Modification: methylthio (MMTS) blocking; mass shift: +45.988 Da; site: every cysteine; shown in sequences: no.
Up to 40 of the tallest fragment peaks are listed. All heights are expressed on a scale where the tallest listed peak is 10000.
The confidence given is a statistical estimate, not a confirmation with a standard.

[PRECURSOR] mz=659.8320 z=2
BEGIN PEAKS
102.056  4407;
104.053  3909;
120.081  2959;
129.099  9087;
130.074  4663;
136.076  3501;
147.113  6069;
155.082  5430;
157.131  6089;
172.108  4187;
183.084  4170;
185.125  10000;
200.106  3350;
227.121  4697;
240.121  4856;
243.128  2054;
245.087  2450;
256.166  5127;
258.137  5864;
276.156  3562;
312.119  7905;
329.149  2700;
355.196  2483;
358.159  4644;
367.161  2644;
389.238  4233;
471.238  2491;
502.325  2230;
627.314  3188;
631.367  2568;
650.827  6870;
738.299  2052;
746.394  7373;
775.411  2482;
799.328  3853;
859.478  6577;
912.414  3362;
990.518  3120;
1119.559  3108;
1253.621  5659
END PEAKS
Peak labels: {"y1": 147.113, "y2": 276.156, "y3": 389.238, "y4": 502.325, "y5": 631.367, "y6": 746.394, "y7": 859.478, "y8": 990.518, "y9": 1119.559, "b2": 200.106, "b3": 329.149, "b3-NH3": 312.119, "b7-H2O": 799.328, "b8-H2O": 912.414, "a2": 172.108, "p-H2O^2": 650.827, "int(LDE)": 358.159, "Imm-E": 102.056, "Imm-M": 104.053}
Possible identities:
* QAEMLDELLEK: high, 99%
Modified residues: none
Elemental formula: C56H95N13O21S
Theoretical neutral mass: 1317.6486 Da
Matched intensity: 48%
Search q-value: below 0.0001
From protein: Adenylate kinase 2, mitochondrial (AK2, A0A8V0Z310)
Taxon: Gallus gallus
Measured neutral mass: 1317.649 Da
Order not fixed by the main ion series: Q1-A2

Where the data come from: The biological source of the sample is Gallus gallus. Experimental condition: strain: specific-pathogen-free White Leghorn; material: spleen; time: 4 days post-infection. Proteins were proteolysed with trypsin. Acquisition was done on Q Exactive.